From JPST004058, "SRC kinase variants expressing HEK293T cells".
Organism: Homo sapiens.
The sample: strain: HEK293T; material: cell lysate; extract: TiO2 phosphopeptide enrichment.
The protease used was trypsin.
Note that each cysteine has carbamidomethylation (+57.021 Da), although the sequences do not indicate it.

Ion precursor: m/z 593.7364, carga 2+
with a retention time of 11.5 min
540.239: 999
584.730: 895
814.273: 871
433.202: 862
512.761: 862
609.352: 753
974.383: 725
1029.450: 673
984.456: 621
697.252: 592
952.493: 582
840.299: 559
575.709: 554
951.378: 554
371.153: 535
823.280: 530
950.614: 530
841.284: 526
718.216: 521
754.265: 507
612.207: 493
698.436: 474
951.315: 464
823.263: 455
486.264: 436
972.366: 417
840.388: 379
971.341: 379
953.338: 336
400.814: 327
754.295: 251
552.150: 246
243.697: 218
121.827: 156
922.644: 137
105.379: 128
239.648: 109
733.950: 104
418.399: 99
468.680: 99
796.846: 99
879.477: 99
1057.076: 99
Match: LNS(ph)MPMEER, 60%
Precursor neutral mass: 1185.458 Da
Marked peaks:
y3 433.20
b6 754.27
precursor-H2O^2+ 584.73